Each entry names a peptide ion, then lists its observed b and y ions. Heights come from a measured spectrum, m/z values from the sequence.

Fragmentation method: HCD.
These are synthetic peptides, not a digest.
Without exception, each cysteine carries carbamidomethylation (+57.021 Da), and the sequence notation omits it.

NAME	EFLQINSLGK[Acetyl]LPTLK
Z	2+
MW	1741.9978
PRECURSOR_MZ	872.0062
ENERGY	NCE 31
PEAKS
m/z=147.11, I=50 = y1
m/z=260.20, I=80 = y2
m/z=277.12, I=430 = b2
m/z=361.24, I=40 = y3
m/z=390.20, I=160 = b3
m/z=458.30, I=1000 = y4
m/z=518.26, I=170 = b4
m/z=571.38, I=250 = y5
m/z=631.34, I=60 = b5
m/z=741.49, I=80 = y6
m/z=745.39, I=10 = b6
m/z=798.51, I=450 = y7
m/z=832.42, I=20 = b7
m/z=911.59, I=170 = y8
m/z=945.50, I=10 = b8
m/z=998.62, I=230 = y9
m/z=1112.67, I=560 = y10
m/z=1172.63, I=10 = b10
m/z=1225.75, I=310 = y11
m/z=1353.81, I=90 = y12
m/z=1466.89, I=20 = y13

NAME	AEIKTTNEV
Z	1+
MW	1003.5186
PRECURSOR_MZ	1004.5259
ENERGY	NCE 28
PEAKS
m/z=201.09, I=390 = b2
m/z=314.17, I=370 = b3
m/z=442.27, I=400 = b4
m/z=543.31, I=910 = b5
m/z=563.27, I=200 = y5
m/z=644.36, I=330 = b6
m/z=691.36, I=1000 = y6
m/z=758.40, I=450 = b7
m/z=804.45, I=760 = y7
m/z=887.45, I=710 = b8

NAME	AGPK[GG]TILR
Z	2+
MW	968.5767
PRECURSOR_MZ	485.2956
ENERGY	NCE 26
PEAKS
m/z=129.07, I=30 = b2
m/z=175.12, I=60 = y1
m/z=288.20, I=40 = y2
m/z=401.29, I=30 = y3
m/z=421.27, I=1000 = y6²⁺
m/z=449.78, I=280 = y7²⁺
m/z=468.26, I=40 = b4
m/z=502.33, I=130 = y4
m/z=569.30, I=10 = b5
m/z=682.39, I=20 = b6
m/z=744.47, I=50 = y5
m/z=795.47, I=20 = b7
m/z=841.53, I=60 = y6

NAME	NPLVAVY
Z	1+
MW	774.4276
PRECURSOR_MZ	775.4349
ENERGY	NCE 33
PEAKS
m/z=182.08, I=20 = y1
m/z=212.10, I=440 = b2
m/z=281.15, I=40 = y2
m/z=325.19, I=1000 = b3
m/z=424.26, I=460 = b4
m/z=495.29, I=490 = b5
m/z=594.36, I=60 = b6

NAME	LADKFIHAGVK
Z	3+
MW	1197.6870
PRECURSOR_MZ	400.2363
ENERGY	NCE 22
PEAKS
m/z=147.11, I=80 = y1
m/z=185.13, I=150 = b2
m/z=256.15, I=60 = y5²⁺
m/z=300.16, I=30 = b3
m/z=303.20, I=50 = y3
m/z=374.24, I=190 = y4
m/z=386.23, I=30 = y7²⁺
m/z=413.23, I=100 = b7²⁺
m/z=448.75, I=30 = b8²⁺
m/z=450.28, I=160 = y8²⁺
m/z=477.26, I=100 = b9²⁺
m/z=507.79, I=650 = y9²⁺
m/z=511.30, I=120 = y5
m/z=526.80, I=80 = b10²⁺
m/z=543.31, I=1000 = y10²⁺
m/z=575.32, I=50 = b5
m/z=624.38, I=90 = y6
m/z=688.40, I=30 = b6
m/z=771.45, I=150 = y7

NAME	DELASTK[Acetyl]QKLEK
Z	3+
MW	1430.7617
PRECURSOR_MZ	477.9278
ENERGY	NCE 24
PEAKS
m/z=147.11, I=40 = y1
m/z=245.08, I=410 = b2
m/z=276.16, I=20 = y2
m/z=358.16, I=60 = b3
m/z=389.24, I=20 = y3
m/z=408.25, I=20 = y6²⁺
m/z=429.20, I=10 = b4
m/z=458.78, I=70 = y7²⁺
m/z=502.29, I=350 = y8²⁺
m/z=517.33, I=10 = y4
m/z=537.81, I=800 = y9²⁺
m/z=594.35, I=1000 = y10²⁺
m/z=645.39, I=20 = y5
m/z=658.87, I=20 = y11²⁺
m/z=815.50, I=20 = y6
m/z=916.55, I=20 = y7
m/z=1003.58, I=30 = y8

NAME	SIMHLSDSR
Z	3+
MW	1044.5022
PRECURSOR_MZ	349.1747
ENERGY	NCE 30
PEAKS
m/z=175.12, I=100 = y1
m/z=201.12, I=50 = b2
m/z=262.15, I=1000 = y2
m/z=357.68, I=460 = y6²⁺
m/z=377.18, I=50 = y3
m/z=423.20, I=120 = y7²⁺
m/z=464.21, I=330 = y4
m/z=469.22, I=10 = b4
m/z=577.29, I=670 = y5
m/z=714.35, I=160 = y6
m/z=845.39, I=10 = y7

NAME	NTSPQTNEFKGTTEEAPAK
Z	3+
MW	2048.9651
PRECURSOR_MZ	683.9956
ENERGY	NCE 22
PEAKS
m/z=216.10, I=450 = b2
m/z=303.13, I=70 = b3
m/z=315.20, I=30 = y3
m/z=386.24, I=30 = y4
m/z=516.27, I=20 = y10²⁺
m/z=589.81, I=30 = y11²⁺
m/z=644.33, I=20 = y6
m/z=711.35, I=20 = y13²⁺
m/z=745.37, I=20 = y7
m/z=761.87, I=60 = y14²⁺
m/z=825.90, I=40 = y15²⁺
m/z=874.43, I=1000 = y16²⁺
m/z=903.44, I=40 = y9
m/z=917.94, I=650 = y17²⁺
m/z=968.47, I=20 = y18²⁺

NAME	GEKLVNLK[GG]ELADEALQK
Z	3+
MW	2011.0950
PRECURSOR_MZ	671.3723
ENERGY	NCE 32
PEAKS
m/z=147.11, I=220 = y1
m/z=187.07, I=210 = b2
m/z=275.17, I=330 = y2
m/z=315.17, I=230 = b3
m/z=388.26, I=280 = y3
m/z=428.25, I=610 = b4
m/z=444.25, I=10 = y8²⁺
m/z=459.29, I=290 = y4
m/z=498.80, I=60 = b8²⁺
m/z=527.32, I=580 = b5
m/z=563.32, I=60 = b9²⁺
m/z=588.34, I=340 = y5
m/z=619.86, I=20 = b10²⁺
m/z=629.84, I=150 = y10²⁺
m/z=641.36, I=230 = b6
m/z=655.38, I=70 = b11²⁺
m/z=686.38, I=90 = y11²⁺
m/z=703.36, I=610 = y6
m/z=712.89, I=10 = b12²⁺
m/z=743.40, I=60 = y12²⁺
m/z=754.45, I=360 = b7
m/z=774.40, I=1000 = y7
m/z=777.41, I=30 = b13²⁺
m/z=792.93, I=60 = y13²⁺
m/z=812.93, I=20 = b14²⁺
m/z=849.48, I=20 = y14²⁺
m/z=887.48, I=610 = y8
m/z=913.52, I=60 = y15²⁺
m/z=996.58, I=60 = b8
m/z=1016.53, I=560 = y9
m/z=1125.63, I=60 = b9
m/z=1258.66, I=70 = y10
m/z=1371.75, I=10 = y11

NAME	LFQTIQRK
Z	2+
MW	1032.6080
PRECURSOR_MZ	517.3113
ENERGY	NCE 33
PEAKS
m/z=147.11, I=140 = y1
m/z=261.16, I=170 = b2
m/z=303.21, I=60 = y2
m/z=387.24, I=130 = y6²⁺
m/z=389.22, I=50 = b3
m/z=431.27, I=140 = y3
m/z=460.77, I=350 = y7²⁺
m/z=490.27, I=20 = b4
m/z=544.36, I=210 = y4
m/z=645.40, I=780 = y5
m/z=731.41, I=30 = b6
m/z=773.46, I=1000 = y6
m/z=887.51, I=20 = b7
m/z=920.53, I=180 = y7